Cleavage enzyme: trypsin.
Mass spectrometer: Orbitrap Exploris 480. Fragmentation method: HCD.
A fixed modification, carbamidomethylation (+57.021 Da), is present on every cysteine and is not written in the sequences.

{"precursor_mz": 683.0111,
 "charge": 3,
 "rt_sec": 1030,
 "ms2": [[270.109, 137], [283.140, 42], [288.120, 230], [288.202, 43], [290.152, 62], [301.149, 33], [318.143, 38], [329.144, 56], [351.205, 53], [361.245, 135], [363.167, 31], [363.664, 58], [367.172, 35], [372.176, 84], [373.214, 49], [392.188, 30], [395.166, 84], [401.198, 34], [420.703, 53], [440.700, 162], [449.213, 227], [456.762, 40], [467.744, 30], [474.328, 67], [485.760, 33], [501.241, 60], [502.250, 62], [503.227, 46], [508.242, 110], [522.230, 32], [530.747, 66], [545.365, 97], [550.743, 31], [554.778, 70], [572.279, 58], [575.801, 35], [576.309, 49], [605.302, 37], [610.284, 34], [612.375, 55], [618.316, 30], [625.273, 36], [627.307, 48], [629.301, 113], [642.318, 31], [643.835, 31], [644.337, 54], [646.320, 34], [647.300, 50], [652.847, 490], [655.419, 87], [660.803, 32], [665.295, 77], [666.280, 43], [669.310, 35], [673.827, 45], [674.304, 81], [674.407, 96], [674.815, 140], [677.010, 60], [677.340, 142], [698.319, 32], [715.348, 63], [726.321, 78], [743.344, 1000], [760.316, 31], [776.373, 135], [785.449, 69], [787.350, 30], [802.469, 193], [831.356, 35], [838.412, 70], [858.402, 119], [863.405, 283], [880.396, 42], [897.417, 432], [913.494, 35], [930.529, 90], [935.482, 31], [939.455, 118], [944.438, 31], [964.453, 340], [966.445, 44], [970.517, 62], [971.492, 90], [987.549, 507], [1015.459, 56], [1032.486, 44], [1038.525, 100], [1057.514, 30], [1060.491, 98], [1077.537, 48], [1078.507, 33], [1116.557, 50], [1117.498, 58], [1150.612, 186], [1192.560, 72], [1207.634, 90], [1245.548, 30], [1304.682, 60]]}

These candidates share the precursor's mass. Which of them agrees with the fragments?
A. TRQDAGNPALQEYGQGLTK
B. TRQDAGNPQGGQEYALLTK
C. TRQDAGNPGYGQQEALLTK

Candidate C, TRQDAGNPGYGQQEALLTK.

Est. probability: 99%
Explained peaks: b_7 (743.34), y_9 (987.55), y_12++ (652.85), b_9 (897.42), b_9++ (449.21), y_7 (802.47), y_10 (1150.61), b_9-NH3++ (440.70), parent-NH3+++ (677.34), y_3 (361.25), b_6 (629.30), b_10 (1060.49), y_5 (545.37), y_6 (674.41), y_11 (1207.63), y_8 (930.53), b_7++ (372.18), b_7-NH3 (726.32), y_7-NH3 (785.45), y_4 (474.33), b_10++ (530.75), a_7 (715.35), y_9-NH3 (970.52), b_4 (501.24), parent-H2O+++ (677.01), y_12 (1304.68), b_5 (572.28), b_11 (1117.50), b_7-NH3++ (363.66), int QEA (329.14), y_12-NH3++ (644.34), b_8++ (420.70), int PGYGQ (503.23), a_10 (1032.49), b_9-NH3 (880.40), y_8-H2O++ (456.76), int PGY (318.14), y_8-NH3 (913.49), y_9-NH3++ (485.76), b_10-NH3++ (522.23), y_12-H2O++ (643.84), b_11-NH3++ (550.74), b_7-H2O++ (363.17), b_15++ (787.35)